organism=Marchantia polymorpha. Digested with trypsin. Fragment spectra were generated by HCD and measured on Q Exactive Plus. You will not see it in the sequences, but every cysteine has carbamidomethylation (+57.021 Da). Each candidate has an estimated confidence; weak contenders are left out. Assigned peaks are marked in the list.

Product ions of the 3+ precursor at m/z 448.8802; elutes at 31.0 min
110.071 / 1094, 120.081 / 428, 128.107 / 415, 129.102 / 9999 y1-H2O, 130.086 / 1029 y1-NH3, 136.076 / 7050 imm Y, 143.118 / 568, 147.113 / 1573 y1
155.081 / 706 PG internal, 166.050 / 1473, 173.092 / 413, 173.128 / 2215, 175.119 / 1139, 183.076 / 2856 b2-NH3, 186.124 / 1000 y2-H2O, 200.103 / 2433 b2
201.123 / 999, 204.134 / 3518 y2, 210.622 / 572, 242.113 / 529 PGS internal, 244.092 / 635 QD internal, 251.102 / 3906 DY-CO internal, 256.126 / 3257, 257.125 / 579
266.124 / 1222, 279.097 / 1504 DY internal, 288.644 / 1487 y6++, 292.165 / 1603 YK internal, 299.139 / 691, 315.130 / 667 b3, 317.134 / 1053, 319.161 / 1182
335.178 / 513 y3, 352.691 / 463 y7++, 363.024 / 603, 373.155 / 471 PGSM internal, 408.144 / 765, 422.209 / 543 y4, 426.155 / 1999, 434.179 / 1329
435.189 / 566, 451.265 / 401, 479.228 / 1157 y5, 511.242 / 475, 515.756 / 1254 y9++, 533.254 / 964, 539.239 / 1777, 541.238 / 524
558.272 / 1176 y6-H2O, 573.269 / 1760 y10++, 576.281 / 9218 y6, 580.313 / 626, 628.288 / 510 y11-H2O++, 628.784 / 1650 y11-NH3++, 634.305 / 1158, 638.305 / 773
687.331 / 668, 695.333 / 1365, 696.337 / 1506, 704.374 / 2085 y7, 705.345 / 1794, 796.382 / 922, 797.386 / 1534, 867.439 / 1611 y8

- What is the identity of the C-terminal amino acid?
  K = lysine.

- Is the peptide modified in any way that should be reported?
  No modifications to list.

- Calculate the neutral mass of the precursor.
  It is 1343.619 Da, since (m/z − 1.00728) × 3 gives that value.

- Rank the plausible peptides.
  AQDYYKPGSMGK [0.99]

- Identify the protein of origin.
  Chlorophyll a-b binding protein, chloroplastic (AXG93_948s1250, A0A176VHT1), residues 177 to 188.

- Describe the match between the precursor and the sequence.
  From the calculated m/z, 448.8799, an error of +0.6 ppm follows.

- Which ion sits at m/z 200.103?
  For m/z 200.103, the assignment is b2: the first 2 residues (AQ), charge 1+.

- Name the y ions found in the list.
  y1, y2, y3, y4, y5, y6, y7, y8, y9 and y10.